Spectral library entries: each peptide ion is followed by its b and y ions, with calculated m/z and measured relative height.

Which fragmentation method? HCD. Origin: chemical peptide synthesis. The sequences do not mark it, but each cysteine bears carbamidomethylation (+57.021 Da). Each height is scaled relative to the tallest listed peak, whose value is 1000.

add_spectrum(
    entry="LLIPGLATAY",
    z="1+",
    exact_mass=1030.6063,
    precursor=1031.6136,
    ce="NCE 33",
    masses=[182.081, 227.175, 253.118, 340.259, 354.166, 425.203, 494.334, 538.287, 607.418, 678.455, 692.361, 779.503, 805.445, 850.540],
    heights=[10, 160, 30, 40, 20, 30, 170, 10, 50, 40, 1000, 20, 80, 10],
    ann=["y1", "b2", "y2", "b3", "y3", "y4", "b5", "y5", "b6", "b7", "y7", "b8", "y8", "b9"]
)

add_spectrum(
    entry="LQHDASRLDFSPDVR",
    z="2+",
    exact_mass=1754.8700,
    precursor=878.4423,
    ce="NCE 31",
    masses=[175.119, 242.150, 274.187, 379.209, 486.267, 494.236, 573.299, 631.828, 652.305, 689.341, 720.367, 741.852, 757.871, 791.386, 808.406, 821.900, 835.394, 948.479, 1036.517, 1270.617, 1482.697, 1581.766],
    heights=[100, 10, 1000, 10, 20, 20, 20, 130, 10, 20, 190, 30, 20, 20, 20, 10, 10, 20, 170, 20, 610, 30],
    ann=["y1", "b2", "y2", "b3", "y4", "b4", "y5", "y11^2", "b6", "y12^2", "y6", "b13^2", "y13^2", "b14^2", "b7", "y14^2", "y7", "y8", "b9", "b11", "b13", "b14"]
)

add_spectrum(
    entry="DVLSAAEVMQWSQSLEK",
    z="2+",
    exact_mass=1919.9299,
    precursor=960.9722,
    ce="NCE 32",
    masses=[147.113, 215.103, 276.155, 328.187, 389.239, 415.219, 476.271, 486.256, 557.293, 604.330, 686.336, 691.362, 785.404, 877.441, 1005.500, 1136.541, 1235.609, 1364.651, 1435.689, 1506.726, 1593.758],
    heights=[220, 1000, 210, 380, 160, 130, 480, 90, 320, 220, 290, 780, 170, 650, 260, 720, 410, 360, 370, 150, 170],
    ann=["y1", "b2", "y2", "b3", "y3", "b4", "y4", "b5", "b6", "y5", "b7", "y6", "b8", "y7", "y8", "y9", "y10", "y11", "y12", "y13", "y14"]
)

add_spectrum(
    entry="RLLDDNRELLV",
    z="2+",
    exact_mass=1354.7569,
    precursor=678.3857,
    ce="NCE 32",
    masses=[118.086, 231.170, 270.192, 383.277, 442.241, 498.303, 506.762, 563.304, 613.330, 619.846, 727.373, 743.441, 858.468, 973.495, 1086.579, 1199.663],
    heights=[30, 100, 40, 80, 160, 590, 230, 190, 990, 260, 60, 1000, 530, 110, 160, 160],
    ann=["y1", "y2", "b2", "b3", "b7^2", "b4", "b8^2", "b9^2", "b5", "b10^2", "b6", "y6", "y7", "y8", "y9", "y10"]
)

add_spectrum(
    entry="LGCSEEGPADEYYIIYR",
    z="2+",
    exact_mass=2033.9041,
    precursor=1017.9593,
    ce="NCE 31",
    masses=[171.113, 175.119, 331.143, 338.182, 418.175, 451.266, 547.218, 564.350, 651.822, 676.261, 727.414, 733.282, 890.477, 901.372, 1016.399, 1019.520, 1134.547, 1205.584, 1302.636, 1359.658, 1488.701, 1617.743, 1704.775],
    heights=[50, 140, 260, 350, 40, 430, 70, 230, 50, 70, 200, 50, 210, 30, 30, 350, 230, 90, 740, 1000, 330, 70, 60],
    ann=["b2", "y1", "b3", "y2", "b4", "y3", "b5", "y4", "y10^2", "b6", "y5", "b7", "y6", "b9", "b10", "y7", "y8", "y9", "y10", "y11", "y12", "y13", "y14"]
)